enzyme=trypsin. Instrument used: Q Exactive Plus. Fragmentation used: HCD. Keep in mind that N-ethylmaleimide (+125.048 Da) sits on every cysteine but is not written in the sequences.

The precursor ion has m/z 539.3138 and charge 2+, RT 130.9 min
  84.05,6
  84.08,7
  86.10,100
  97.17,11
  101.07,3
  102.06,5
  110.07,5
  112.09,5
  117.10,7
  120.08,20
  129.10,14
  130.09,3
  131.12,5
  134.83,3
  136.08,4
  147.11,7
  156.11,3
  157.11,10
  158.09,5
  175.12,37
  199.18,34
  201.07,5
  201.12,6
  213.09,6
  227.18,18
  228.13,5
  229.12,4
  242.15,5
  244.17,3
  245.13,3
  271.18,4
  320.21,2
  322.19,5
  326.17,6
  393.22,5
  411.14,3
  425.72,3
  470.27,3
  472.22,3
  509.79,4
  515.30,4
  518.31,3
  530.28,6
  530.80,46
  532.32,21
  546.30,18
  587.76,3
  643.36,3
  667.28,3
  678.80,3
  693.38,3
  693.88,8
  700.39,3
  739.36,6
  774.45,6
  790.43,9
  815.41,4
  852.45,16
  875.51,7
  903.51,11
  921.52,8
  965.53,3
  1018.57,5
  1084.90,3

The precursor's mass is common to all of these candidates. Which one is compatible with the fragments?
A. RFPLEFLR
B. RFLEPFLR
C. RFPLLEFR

B, RFLEPFLR. Matching b and y ions: 7 for A, 9 for B and 5 for C.

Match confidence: 99%
Interpreted peaks:
* 84.05 = imm E-H2O
* 86.10 = imm L/I
* 102.06 = imm E
* 112.09 = imm R-NH3
* 120.08 = imm F
* 157.11 = y1-H2O
* 158.09 = y1-NH3
* 175.12 = y1
* 245.13 = internal-PF
* 271.18 = y2-NH3
* 322.19 = b5++
* 515.30 = y4-NH3
* 518.31 = a4
* 530.80 = p-NH3++
* 532.32 = y4
* 546.30 = b4
* 643.36 = b5
* 774.45 = y6
* 790.43 = b6
* 875.51 = a7
* 903.51 = b7
* 921.52 = y7